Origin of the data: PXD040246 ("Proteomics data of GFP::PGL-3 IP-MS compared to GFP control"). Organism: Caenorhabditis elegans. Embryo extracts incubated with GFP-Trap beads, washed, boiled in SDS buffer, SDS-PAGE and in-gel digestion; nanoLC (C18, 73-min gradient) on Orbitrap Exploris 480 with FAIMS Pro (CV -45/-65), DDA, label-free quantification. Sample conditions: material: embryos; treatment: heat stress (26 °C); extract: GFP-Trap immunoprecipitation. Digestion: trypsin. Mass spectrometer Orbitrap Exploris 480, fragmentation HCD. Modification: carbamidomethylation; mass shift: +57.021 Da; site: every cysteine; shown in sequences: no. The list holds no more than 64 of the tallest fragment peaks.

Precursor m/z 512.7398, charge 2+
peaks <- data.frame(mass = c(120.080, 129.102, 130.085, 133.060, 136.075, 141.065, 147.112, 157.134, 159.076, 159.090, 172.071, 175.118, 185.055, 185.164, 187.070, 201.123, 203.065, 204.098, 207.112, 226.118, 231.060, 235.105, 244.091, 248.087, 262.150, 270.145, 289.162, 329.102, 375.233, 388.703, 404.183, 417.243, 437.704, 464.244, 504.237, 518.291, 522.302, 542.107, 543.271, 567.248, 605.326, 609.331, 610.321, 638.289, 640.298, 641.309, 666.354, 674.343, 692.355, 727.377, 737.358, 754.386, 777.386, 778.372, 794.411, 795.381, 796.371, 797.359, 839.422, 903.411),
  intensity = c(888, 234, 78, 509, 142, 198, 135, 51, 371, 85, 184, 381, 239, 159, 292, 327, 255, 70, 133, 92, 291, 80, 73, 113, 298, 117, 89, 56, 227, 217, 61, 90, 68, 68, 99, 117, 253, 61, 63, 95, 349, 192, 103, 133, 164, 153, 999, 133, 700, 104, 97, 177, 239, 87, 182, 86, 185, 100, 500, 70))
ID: DDQGSFISR
ID confidence: 99%
Chemical formula: C42H65N13O17 | Monoisotopic mass: 1023.4621 Da | Explained intensity: 37% | Bonds covered: 7 of 8 | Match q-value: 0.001 | Neutral mass: 1023.465 Da | Order not shown by the fragments: none
Matched peaks: 666.354: y6, 120.080: immonium F, 175.118: y1, 262.150: y2, 231.060: b2, 203.065: a2, 522.302: y4, 777.386: y7-NH3, 375.233: y3, 388.703: y7-H2O²⁺, 609.331: y5, 794.411: y7